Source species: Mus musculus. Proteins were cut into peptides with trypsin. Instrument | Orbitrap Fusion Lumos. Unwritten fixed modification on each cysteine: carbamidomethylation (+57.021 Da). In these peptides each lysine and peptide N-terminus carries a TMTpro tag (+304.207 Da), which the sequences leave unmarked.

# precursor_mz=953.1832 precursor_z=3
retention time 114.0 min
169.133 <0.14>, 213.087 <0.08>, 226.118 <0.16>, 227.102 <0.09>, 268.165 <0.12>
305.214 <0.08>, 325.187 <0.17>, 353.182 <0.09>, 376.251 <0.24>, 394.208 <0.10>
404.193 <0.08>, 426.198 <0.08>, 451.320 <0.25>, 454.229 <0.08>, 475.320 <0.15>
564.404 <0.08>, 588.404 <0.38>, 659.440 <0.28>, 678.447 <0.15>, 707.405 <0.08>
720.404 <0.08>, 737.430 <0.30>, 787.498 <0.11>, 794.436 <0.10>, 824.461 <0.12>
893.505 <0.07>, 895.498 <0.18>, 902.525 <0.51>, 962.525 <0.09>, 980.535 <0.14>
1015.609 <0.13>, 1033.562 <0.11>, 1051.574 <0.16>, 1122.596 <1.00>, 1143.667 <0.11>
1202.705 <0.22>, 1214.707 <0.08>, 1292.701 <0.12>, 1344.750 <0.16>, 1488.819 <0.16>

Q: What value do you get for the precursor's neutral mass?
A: First m/z − 1.00728, then × 3: 2856.528 Da.

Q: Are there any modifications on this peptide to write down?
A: Yes, this peptide has phosphorylation on S12.

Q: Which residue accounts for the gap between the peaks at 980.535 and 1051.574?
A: A gap of 71.039 fits alanine (A), residue mass 71.037.

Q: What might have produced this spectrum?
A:
1. APSFSVSAPQVS[Phospho]IPDVNVNLK [near certain]

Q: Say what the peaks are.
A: [(305.214, "tag ion"), (325.187, "internal PQV"), (376.251, "b1"), (426.198, "internal PDVN"), (451.320, "y1"), (564.404, "y2"), (678.447, "y3"), (707.405, "b4"), (794.436, "b5"), (893.505, "b6"), (962.525, "b7-H2O"), (980.535, "b7"), (1033.562, "b8-H2O"), (1051.574, "b8"), (1202.705, "y8")]

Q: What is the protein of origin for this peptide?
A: AHNAK nucleoprotein (Ahnak, E9Q616), residues 4964 to 4984.